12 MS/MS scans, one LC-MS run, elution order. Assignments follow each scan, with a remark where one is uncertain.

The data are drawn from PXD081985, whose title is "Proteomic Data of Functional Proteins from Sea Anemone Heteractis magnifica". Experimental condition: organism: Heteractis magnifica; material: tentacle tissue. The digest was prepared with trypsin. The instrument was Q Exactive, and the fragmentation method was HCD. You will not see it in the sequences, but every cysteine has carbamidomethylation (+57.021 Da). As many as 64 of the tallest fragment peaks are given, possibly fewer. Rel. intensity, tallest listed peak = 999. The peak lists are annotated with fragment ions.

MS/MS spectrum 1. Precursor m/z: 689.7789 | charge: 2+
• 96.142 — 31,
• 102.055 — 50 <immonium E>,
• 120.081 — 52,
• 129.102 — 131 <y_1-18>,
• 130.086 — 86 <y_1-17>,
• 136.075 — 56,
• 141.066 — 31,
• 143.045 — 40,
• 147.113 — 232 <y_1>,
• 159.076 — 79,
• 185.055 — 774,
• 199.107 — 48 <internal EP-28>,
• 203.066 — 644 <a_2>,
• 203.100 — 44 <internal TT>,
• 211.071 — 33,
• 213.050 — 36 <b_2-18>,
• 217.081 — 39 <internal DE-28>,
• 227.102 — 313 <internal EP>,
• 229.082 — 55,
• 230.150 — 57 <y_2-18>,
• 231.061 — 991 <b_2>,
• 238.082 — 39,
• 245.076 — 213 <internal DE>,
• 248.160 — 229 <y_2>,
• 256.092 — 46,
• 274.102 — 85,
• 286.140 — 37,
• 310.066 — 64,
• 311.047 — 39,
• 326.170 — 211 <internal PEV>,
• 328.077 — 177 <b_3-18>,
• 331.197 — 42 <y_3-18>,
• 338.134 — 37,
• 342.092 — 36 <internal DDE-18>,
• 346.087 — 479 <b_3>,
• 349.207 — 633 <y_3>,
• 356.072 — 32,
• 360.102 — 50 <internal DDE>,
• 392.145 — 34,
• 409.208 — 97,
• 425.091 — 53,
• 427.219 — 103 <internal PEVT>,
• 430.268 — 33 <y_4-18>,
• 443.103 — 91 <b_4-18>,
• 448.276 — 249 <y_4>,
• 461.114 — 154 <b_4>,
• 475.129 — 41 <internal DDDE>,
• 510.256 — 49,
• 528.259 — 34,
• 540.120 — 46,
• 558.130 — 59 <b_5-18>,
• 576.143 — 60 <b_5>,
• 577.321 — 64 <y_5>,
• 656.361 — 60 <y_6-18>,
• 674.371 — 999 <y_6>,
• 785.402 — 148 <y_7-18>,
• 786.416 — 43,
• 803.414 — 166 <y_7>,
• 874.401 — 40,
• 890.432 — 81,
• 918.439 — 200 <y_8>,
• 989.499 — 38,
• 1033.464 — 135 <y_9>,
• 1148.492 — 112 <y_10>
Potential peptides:
1. DDDDDEPEVTTK	99%

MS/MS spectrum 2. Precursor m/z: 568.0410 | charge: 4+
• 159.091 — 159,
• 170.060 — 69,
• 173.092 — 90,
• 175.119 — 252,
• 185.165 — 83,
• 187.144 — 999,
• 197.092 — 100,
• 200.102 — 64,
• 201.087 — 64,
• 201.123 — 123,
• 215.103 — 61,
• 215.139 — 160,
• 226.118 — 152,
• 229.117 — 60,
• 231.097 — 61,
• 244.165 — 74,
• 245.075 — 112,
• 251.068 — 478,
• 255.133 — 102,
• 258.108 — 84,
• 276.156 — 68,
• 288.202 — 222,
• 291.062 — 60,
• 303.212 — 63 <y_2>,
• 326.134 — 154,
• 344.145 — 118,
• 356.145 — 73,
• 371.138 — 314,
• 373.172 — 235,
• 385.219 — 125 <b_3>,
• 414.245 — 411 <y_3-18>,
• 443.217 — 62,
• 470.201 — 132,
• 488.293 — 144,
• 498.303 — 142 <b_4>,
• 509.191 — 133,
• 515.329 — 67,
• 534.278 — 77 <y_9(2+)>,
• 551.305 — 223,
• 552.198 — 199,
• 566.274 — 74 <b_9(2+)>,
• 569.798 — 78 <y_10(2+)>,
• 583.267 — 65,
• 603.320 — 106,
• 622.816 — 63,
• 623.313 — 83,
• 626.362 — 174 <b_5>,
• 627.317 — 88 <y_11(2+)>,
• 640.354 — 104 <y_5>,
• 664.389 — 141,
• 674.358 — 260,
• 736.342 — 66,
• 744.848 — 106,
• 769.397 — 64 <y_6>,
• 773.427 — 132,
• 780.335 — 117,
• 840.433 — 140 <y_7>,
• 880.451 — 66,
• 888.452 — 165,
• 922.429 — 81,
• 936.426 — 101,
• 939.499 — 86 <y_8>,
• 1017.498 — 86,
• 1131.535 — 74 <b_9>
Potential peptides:
1. LRDLQQN(deam)FDAQVAEHAERK	65%
2. LRDLQQ(deam)NFDAQVAEHAERK	15%
3. LRDLQQNFDAQVAEHAERK via the M+1 peak	5%
The 1 Da shift has two readings: isotope or deamidation.

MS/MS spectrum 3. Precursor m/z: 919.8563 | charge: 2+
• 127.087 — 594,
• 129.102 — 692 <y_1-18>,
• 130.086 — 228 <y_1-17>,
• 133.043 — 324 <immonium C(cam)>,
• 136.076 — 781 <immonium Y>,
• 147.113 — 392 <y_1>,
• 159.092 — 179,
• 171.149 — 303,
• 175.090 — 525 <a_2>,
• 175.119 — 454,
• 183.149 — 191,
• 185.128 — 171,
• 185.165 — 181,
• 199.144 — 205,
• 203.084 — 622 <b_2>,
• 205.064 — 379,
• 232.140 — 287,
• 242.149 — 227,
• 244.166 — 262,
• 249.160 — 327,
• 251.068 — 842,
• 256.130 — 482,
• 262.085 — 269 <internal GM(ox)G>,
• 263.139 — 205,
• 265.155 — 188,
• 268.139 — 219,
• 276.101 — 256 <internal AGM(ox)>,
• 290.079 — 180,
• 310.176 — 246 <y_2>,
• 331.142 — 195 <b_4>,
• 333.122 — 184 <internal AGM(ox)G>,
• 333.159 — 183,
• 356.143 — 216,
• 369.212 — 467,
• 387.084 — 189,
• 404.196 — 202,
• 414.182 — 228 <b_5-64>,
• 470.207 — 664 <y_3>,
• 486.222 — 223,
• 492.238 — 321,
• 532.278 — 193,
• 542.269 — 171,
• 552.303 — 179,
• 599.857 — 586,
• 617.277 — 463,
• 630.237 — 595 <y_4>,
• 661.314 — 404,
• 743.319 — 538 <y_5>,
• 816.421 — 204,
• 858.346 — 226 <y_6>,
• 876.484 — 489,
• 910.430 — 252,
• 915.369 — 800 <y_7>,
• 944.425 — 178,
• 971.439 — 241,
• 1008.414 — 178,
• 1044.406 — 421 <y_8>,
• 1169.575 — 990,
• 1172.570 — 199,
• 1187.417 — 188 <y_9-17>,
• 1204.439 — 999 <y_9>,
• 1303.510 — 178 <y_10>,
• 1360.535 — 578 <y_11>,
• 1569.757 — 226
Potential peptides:
1. AMAGM(ox)GVCEGDLCCYK via the M+1 peak	99%

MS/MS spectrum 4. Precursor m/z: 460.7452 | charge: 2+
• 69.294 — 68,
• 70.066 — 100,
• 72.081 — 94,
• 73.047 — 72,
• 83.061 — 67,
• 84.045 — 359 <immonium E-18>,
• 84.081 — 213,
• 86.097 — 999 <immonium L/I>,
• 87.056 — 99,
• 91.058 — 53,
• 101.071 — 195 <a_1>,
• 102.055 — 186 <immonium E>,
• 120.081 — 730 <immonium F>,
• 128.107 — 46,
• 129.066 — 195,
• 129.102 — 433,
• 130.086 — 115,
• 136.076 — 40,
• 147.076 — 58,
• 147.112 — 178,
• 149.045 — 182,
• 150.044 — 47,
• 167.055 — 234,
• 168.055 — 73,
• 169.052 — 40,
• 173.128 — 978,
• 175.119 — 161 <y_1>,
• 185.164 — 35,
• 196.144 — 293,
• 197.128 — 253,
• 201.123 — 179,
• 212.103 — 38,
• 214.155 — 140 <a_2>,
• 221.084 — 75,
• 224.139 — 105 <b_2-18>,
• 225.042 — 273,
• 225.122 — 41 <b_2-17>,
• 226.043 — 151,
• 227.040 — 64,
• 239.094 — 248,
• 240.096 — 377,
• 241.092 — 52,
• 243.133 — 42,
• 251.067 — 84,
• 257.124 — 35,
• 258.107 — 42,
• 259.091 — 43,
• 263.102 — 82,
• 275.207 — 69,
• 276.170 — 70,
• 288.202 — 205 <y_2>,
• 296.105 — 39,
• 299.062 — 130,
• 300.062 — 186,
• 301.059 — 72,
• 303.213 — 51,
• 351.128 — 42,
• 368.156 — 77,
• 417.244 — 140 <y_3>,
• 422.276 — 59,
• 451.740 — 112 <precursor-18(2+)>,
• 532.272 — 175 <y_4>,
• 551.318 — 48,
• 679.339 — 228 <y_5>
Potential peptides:
1. QLFDELR	40%
2. QIFDELR	40%
3. QIFEDLR	10%

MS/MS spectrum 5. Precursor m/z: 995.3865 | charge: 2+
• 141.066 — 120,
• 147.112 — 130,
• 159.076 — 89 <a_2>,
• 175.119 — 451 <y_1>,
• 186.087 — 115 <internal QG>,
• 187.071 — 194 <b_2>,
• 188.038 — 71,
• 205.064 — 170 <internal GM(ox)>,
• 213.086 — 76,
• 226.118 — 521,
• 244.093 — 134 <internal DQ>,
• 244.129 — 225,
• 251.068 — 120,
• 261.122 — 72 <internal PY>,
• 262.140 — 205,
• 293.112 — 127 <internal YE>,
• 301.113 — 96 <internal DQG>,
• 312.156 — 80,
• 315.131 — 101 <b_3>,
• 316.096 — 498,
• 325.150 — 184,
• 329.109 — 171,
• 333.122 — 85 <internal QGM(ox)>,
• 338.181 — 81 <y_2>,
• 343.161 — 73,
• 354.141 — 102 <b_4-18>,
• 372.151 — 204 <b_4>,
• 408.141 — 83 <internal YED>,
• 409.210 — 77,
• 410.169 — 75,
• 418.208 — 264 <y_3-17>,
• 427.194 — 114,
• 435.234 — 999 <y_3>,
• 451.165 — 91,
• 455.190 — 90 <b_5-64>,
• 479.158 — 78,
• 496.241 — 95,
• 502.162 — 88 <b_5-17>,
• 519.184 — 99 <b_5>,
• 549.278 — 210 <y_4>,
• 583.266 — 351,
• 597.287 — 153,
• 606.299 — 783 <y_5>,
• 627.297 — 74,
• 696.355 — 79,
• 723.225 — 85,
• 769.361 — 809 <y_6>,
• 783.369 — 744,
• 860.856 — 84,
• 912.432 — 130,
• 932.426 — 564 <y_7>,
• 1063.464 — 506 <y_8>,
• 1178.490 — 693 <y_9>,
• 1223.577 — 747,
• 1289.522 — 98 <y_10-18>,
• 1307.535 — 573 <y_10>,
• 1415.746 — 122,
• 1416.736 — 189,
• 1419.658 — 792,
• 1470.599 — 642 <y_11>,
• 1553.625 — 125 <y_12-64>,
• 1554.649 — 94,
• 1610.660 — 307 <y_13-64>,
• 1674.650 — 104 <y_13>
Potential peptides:
1. ADQGM(ox)YEDMYYGNPYR via the M+1 peak	90%

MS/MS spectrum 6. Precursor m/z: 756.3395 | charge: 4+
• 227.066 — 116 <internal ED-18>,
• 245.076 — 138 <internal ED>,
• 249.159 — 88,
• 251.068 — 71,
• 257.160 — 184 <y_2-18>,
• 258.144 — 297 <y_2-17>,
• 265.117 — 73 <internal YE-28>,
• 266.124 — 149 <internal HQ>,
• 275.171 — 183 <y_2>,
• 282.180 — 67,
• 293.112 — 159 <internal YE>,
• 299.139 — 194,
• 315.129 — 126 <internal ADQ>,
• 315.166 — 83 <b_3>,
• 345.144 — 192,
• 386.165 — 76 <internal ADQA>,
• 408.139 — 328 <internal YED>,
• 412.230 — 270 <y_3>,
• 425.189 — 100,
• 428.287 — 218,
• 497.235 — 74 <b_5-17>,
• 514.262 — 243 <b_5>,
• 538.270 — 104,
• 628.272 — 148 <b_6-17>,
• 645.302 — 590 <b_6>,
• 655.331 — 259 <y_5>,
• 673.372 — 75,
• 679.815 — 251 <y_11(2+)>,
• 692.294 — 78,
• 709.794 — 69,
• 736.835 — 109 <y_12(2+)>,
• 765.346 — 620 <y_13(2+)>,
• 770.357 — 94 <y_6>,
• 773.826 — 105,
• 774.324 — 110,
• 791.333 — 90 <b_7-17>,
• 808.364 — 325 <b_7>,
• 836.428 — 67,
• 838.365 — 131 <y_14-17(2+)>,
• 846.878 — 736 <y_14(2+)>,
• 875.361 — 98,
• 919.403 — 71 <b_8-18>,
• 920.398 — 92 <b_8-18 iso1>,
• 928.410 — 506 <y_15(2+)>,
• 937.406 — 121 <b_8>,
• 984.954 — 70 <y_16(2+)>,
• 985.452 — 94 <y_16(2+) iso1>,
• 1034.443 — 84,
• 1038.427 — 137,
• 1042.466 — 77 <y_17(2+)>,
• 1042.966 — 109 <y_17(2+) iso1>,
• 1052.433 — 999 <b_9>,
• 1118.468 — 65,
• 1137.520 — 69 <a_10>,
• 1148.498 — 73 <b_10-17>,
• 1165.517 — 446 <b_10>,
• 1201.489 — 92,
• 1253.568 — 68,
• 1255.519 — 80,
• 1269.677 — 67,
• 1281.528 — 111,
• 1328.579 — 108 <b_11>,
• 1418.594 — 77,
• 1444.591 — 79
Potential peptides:
1. KADQAMYEDLYYGNPYRGDN(deam)GWHQK via the M+2 peak	90%

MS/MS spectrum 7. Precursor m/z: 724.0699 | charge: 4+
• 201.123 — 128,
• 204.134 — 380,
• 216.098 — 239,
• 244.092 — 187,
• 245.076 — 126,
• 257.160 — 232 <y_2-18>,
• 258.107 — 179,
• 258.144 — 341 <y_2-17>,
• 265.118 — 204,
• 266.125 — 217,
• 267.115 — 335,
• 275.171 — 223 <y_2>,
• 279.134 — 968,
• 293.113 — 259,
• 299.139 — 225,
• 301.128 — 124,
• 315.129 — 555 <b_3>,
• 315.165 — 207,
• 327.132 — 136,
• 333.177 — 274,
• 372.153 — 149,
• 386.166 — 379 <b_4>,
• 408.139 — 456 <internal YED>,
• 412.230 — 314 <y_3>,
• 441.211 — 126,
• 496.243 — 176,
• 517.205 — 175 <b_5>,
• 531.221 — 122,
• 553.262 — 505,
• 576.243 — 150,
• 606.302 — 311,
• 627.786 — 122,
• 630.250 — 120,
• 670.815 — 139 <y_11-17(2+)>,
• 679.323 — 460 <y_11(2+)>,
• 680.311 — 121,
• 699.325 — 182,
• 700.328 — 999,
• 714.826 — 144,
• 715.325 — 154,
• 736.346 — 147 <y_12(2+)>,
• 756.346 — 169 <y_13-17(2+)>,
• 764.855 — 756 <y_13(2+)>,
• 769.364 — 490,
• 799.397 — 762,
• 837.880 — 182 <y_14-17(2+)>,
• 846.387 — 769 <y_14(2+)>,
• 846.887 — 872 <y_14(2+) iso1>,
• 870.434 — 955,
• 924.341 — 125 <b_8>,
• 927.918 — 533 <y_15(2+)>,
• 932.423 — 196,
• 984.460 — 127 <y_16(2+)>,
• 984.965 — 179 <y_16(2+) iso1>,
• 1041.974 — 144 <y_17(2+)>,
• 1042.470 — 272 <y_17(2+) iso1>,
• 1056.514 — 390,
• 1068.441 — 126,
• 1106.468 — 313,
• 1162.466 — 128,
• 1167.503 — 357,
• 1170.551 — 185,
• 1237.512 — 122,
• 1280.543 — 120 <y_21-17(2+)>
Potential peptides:
1. ADQAMYEDLYYGNPYRGDNGWHQK via the M+2 peak	99%

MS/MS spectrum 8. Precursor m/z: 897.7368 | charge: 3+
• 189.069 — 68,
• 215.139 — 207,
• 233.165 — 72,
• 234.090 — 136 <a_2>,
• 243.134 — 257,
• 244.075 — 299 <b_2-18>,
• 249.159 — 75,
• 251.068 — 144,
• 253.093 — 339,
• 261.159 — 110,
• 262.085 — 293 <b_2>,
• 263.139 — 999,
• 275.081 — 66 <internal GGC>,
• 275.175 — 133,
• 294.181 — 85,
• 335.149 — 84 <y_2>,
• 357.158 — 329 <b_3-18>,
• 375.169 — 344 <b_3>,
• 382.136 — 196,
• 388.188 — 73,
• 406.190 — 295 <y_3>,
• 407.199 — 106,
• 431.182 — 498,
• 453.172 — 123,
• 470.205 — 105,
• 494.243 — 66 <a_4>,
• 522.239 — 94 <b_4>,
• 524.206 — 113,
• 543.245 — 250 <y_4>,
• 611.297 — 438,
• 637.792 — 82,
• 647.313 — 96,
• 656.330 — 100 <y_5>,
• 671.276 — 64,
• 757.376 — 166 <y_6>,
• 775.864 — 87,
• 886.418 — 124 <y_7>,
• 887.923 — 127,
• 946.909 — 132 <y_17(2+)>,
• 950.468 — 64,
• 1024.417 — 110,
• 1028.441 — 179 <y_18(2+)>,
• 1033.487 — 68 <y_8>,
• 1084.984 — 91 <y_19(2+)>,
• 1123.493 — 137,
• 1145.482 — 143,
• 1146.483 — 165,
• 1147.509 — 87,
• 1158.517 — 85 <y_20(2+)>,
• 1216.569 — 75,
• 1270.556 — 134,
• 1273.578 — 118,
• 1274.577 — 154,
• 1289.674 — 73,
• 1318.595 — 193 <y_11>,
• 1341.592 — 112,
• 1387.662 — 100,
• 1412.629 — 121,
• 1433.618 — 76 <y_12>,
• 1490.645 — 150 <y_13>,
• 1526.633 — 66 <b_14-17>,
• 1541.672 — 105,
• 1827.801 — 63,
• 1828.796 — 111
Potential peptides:
1. CTLFLYGGCKGN(deam)GNNFETLHACR via the M+1 peak	90%

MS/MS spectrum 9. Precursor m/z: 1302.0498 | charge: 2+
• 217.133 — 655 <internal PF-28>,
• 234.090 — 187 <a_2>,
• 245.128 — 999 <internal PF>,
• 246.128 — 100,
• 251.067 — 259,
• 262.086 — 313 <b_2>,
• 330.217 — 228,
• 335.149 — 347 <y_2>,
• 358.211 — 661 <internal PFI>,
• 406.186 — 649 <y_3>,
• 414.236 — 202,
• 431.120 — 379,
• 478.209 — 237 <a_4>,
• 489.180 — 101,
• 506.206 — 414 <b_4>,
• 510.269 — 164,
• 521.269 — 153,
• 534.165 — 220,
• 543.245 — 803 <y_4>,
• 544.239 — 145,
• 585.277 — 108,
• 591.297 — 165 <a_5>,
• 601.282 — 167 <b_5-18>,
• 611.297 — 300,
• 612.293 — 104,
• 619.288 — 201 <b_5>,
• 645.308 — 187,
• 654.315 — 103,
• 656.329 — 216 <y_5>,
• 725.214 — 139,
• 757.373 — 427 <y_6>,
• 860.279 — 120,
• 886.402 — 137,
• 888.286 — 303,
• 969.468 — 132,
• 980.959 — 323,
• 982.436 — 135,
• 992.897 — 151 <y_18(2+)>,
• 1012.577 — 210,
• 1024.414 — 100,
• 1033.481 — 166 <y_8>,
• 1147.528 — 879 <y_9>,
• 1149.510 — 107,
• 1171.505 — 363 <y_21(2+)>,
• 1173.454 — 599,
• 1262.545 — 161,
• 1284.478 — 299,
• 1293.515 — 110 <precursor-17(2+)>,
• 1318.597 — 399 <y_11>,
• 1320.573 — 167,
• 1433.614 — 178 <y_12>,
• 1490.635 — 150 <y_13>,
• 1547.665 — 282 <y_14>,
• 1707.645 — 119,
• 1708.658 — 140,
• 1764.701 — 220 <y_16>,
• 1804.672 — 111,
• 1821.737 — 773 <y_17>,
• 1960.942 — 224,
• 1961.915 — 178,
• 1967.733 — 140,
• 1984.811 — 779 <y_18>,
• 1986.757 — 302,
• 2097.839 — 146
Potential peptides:
1. CTPFIYGGCGGN(deam)GNNFETLHACR	90%
2. CTPFIYGGCGGNGN(deam)NFETLHACR	5%
The doubt is over which residue is modified.

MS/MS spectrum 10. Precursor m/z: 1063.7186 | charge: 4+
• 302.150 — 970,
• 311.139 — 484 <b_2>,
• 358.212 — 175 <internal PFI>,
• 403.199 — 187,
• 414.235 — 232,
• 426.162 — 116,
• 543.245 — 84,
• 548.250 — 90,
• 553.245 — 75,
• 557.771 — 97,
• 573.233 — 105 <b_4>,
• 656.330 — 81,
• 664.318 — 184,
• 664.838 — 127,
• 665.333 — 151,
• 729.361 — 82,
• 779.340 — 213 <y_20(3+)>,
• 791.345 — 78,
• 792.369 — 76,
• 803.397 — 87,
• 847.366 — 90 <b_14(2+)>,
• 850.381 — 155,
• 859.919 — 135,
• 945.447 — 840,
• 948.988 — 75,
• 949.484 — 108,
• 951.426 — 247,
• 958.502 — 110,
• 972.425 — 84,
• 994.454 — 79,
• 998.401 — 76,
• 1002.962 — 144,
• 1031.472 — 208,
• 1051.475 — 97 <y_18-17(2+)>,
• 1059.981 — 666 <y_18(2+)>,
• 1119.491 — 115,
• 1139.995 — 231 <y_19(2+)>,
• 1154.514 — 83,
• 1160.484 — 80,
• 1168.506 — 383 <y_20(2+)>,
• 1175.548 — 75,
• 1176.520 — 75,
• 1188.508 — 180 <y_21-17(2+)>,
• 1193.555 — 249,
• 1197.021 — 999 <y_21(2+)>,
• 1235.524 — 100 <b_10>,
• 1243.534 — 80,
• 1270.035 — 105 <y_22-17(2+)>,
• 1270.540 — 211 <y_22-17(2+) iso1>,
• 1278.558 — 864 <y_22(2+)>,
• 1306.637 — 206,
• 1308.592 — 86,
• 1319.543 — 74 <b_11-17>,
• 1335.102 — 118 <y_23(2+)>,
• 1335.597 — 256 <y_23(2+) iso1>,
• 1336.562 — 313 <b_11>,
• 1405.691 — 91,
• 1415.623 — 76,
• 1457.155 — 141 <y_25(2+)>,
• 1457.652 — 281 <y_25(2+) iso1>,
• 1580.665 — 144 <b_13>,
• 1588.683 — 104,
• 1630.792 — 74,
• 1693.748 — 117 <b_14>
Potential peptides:
1. FYFDSETGKCTPFIYGGCEGNGNNFETLHACRAICR via the M+3 peak	90%

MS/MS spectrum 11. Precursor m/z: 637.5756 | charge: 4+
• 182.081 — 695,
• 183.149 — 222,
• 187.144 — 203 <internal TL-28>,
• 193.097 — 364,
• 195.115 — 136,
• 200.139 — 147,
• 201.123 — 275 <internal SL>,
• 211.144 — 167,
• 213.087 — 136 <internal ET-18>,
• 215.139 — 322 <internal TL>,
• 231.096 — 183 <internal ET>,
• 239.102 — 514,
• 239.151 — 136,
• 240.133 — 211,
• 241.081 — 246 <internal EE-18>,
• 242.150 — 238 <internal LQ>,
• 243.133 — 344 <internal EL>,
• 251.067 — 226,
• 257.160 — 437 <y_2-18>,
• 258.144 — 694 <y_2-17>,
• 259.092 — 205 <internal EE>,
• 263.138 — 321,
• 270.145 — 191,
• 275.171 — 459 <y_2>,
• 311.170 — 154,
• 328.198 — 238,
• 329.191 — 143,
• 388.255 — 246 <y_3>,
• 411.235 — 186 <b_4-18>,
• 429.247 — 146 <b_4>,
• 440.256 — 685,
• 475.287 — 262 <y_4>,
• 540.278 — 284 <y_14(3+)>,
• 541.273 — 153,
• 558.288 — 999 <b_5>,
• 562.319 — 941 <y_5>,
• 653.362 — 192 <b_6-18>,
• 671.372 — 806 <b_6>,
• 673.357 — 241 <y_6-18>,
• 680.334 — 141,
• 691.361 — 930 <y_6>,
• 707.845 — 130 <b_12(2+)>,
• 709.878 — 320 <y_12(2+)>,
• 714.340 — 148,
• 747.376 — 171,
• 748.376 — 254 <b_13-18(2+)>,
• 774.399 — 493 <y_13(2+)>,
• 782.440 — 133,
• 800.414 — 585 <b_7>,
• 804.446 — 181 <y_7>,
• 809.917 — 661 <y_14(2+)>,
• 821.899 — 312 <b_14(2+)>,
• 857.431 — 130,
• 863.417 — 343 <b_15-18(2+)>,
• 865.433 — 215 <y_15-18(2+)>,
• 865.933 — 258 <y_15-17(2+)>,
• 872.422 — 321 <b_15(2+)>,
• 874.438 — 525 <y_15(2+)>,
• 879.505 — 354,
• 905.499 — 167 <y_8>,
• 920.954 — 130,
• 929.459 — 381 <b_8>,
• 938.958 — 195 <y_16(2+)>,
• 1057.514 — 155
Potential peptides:
1. K(me)SQAELEEAEERVETLESSLQK	65%
2. KSQAE(me)LEEAEERVETLESSLQK	20%
The doubt is over which residue is modified.

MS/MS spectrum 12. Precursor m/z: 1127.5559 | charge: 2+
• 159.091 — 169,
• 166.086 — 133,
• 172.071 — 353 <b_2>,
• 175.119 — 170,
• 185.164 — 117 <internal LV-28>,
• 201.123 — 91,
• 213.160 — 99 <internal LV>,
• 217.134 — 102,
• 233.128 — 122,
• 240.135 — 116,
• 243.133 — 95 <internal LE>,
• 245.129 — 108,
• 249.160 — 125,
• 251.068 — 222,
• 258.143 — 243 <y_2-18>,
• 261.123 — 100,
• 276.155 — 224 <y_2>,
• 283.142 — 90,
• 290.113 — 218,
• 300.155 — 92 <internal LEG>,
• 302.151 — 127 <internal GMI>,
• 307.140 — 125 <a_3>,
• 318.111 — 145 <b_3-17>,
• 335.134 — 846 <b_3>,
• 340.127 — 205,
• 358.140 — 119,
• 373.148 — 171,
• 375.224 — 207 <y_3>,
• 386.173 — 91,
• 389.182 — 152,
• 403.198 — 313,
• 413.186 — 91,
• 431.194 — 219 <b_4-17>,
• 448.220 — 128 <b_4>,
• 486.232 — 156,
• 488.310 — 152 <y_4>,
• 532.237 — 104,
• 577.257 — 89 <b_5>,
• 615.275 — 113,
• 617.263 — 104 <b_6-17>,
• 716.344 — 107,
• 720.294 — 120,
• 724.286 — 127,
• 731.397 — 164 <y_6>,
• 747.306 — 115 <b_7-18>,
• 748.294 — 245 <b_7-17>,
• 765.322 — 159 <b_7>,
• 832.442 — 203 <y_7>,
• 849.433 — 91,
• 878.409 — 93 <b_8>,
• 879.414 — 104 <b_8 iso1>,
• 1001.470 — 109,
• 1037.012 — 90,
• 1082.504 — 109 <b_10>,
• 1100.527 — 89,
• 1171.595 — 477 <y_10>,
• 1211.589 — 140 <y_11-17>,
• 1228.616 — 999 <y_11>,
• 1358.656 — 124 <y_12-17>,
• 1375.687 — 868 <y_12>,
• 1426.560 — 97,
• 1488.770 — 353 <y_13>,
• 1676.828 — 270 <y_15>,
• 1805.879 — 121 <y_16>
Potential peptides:
1. GNYLEGMIFGPNQTNELVEK via the M+1 peak	90%